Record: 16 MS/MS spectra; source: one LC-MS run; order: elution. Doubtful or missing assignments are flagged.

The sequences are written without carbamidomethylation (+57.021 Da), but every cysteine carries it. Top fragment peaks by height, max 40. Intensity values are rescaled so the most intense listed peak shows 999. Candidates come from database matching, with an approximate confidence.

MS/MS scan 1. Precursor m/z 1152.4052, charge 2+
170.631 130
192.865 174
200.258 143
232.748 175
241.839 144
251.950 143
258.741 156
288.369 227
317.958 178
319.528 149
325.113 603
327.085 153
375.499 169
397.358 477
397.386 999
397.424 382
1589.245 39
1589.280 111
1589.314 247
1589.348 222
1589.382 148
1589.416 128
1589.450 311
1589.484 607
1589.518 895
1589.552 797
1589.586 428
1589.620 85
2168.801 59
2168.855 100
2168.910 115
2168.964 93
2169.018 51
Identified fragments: none made
Likeliest peptide: none found
Precursor neutral mass: 2302.796 Da

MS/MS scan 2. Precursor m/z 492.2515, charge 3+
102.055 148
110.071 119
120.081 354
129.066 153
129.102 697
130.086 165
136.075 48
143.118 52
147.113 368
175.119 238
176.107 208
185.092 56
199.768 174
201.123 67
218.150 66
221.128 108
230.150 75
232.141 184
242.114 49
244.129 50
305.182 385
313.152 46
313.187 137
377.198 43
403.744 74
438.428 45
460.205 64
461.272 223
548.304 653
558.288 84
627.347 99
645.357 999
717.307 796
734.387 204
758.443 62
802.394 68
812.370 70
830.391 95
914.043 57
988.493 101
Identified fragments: none made
Likeliest peptide: unknown
Precursor neutral mass: 1473.733 Da

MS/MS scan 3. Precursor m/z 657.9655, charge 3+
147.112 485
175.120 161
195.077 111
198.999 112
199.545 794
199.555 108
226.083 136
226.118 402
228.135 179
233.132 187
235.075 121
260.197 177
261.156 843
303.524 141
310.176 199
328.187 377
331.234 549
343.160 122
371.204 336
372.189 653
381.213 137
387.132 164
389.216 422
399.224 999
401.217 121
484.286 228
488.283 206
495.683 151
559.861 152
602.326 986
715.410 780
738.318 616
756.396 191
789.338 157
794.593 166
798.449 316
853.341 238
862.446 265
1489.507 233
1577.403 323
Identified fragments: none made
Likeliest peptide: unknown
Precursor neutral mass: 1970.875 Da

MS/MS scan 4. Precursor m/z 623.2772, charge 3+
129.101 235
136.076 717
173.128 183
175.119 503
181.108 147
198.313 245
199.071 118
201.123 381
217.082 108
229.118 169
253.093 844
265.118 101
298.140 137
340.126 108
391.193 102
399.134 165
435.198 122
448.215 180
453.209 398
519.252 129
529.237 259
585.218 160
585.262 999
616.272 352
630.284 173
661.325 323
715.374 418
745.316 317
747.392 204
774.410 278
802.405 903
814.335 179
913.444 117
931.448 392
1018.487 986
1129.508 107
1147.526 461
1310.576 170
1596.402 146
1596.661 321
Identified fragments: {"y1": 175.12, "y10 2+": 585.26, "b2": 253.09, "b3": 340.13, "b8": 814.34}
Likeliest peptide: HDSKGSSDDTDGTFRSR, likely, 75%
Precursor neutral mass: 1866.810 Da

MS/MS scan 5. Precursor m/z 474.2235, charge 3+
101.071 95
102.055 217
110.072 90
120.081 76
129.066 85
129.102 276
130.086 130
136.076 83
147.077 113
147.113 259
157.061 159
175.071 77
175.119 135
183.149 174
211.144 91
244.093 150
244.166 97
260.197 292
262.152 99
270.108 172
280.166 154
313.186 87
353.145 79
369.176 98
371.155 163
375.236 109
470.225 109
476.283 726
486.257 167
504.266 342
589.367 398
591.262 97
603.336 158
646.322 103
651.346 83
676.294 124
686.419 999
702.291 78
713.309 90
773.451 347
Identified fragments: none made
Likeliest peptide: unassigned
Precursor neutral mass: 1419.649 Da
Several fragments fit a peptide of similar m/z: SSSPLTISR (2+), giving b2 175.07, y1 175.12, y2 262.15, y3 375.24, y4 476.28, y5 589.37, y6 686.42, y7 773.45

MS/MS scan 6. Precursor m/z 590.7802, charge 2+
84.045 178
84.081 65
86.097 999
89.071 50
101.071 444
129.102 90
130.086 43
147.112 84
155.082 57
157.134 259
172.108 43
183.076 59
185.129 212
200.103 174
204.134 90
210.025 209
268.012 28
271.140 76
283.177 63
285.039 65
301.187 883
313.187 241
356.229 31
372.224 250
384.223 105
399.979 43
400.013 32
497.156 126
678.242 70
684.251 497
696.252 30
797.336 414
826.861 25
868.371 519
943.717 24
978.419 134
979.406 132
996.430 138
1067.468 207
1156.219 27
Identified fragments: {"y1": 147.11, "y7": 996.43, "y8": 1067.47, "b2": 185.13, "y1-H2O": 129.10, "y1-NH3": 130.09, "y7-H2O": 978.42, "y7-NH3": 979.41, "a2": 157.13, "E-H2O immonium": 84.05, "K-NH3 immonium": 84.08, "L/I immonium": 86.10}
Likeliest peptide: LACWENLM[Oxidation]K, possible, 45%
Precursor neutral mass: 1179.546 Da

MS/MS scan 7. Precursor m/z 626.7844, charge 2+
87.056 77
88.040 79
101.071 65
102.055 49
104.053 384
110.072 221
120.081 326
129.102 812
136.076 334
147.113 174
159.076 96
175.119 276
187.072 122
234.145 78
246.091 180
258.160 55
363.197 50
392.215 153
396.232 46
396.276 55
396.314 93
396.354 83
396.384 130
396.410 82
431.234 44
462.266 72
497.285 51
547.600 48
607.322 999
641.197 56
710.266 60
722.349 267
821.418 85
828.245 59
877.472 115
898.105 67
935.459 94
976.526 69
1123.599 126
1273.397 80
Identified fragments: {"y1": 175.12, "y5": 607.32, "y6": 722.35, "y7": 821.42, "y8": 935.46, "b2": 187.07, "a1": 88.04, "a2": 159.08, "internal MN": 246.09, "N immonium": 87.06, "M immonium": 104.05, "F immonium": 120.08}
Likeliest peptide: DAMNVDPTSFR, confident, 98%
Chemical formula: C52H81N15O19S
Calculated mass: 1251.5554 Da
Protein match: Tetratricopeptide repeat protein, tpr, putative (A0A3Q0KHI1)
Position in protein: 746-756
Species: Schistosoma mansoni
Precursor neutral mass: 1251.554 Da

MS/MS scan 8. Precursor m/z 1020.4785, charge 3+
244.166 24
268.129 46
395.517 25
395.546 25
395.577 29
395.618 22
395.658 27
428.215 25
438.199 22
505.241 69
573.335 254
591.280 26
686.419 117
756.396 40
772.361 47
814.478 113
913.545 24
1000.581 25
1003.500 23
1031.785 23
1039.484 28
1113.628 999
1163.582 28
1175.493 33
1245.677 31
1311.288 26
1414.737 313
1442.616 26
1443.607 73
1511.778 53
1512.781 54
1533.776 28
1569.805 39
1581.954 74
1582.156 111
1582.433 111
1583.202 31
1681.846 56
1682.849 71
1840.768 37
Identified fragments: none made
Likeliest peptide: none found
Precursor neutral mass: 3058.414 Da

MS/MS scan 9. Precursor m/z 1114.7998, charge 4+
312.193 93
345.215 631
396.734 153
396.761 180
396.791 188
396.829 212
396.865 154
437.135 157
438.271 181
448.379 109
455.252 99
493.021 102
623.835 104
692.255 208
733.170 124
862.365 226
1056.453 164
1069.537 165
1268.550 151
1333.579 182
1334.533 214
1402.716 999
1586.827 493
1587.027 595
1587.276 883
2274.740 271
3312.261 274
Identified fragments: none made
Likeliest peptide: not identified
Precursor neutral mass: 4455.170 Da

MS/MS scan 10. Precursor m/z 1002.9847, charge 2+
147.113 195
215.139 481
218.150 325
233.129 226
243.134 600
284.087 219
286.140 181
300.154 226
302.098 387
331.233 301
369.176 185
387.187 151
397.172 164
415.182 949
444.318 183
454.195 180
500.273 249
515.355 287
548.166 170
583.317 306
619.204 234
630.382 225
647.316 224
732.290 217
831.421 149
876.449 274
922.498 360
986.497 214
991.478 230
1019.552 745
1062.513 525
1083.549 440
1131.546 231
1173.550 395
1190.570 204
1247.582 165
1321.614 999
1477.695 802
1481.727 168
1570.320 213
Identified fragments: none made
Likeliest peptide: unknown
Precursor neutral mass: 2003.955 Da

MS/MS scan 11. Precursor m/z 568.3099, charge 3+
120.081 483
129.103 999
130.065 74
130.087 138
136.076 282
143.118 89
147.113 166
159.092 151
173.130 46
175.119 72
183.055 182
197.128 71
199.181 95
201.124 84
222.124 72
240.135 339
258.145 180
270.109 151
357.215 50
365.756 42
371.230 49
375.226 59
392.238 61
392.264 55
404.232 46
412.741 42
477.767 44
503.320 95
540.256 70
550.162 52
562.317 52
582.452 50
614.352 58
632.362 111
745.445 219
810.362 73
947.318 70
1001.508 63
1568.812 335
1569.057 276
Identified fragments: {"y1": 147.11, "y3": 375.23, "y4": 503.32, "y5": 632.36, "y6": 745.45, "b2": 240.14, "b4": 540.26, "y1-H2O": 129.10, "y1-NH3": 130.09, "y2-H2O": 258.15, "y3-H2O": 357.22, "y5-H2O": 614.35, "b2-H2O": 222.12, "internal LEK": 371.23, "F immonium": 120.08, "W immonium": 159.09}
Likeliest peptide: [Gln->pyro-Glu]-QKNWFTGLLEKVEK, confident, 99%
Chemical formula: C80H123N19O22
Calculated mass: 1701.9090 Da
Protein match: Receptor expression-enhancing protein (A0A3Q0KJR0)
Position in protein: 17-30
Species: Schistosoma mansoni
Precursor neutral mass: 1701.908 Da

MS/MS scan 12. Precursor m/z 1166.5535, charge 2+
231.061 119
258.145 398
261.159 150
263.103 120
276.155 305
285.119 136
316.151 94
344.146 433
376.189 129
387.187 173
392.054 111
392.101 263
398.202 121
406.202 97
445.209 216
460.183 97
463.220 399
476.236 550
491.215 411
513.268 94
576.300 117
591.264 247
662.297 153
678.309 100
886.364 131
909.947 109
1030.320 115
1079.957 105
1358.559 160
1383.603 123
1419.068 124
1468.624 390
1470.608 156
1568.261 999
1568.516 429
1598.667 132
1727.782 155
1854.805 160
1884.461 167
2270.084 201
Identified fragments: none made
Likeliest peptide: none found
Precursor neutral mass: 2331.092 Da

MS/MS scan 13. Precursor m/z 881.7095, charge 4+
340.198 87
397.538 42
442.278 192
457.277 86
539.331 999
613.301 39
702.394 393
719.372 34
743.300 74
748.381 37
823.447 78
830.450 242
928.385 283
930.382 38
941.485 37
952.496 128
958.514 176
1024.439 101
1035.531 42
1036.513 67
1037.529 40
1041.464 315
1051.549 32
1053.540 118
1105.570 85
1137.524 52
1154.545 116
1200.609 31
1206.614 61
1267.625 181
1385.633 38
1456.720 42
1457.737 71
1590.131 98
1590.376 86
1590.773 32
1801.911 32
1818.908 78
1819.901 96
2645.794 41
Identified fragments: none made
Likeliest peptide: no confident match
Precursor neutral mass: 3522.809 Da

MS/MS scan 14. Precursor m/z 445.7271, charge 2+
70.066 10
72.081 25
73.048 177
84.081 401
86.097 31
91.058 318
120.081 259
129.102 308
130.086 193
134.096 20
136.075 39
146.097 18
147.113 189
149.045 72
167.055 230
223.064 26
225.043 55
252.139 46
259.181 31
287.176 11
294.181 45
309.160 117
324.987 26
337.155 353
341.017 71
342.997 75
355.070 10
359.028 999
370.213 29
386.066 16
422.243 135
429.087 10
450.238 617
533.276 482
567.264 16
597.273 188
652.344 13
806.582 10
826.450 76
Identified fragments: none made
Likeliest peptide: no confident match
Precursor neutral mass: 889.440 Da

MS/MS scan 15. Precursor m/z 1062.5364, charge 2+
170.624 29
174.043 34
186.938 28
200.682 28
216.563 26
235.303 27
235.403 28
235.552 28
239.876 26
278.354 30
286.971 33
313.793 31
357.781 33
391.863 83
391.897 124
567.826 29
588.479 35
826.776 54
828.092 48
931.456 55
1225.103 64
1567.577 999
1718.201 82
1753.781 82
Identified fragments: none made
Likeliest peptide: unidentified
Precursor neutral mass: 2123.058 Da

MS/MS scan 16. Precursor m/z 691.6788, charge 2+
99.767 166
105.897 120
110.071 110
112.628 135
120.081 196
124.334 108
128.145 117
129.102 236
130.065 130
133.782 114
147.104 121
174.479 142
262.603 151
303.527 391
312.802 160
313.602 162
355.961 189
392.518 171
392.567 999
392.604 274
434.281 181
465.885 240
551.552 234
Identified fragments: none made
Likeliest peptide: unidentified
Precursor neutral mass: 1381.343 Da

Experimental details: Species sampled: Schistosoma mansoni. Conditions of this sample: material: esophageal fragment; time: adult, 45 days after mouse infection. The sample was digested using trypsin.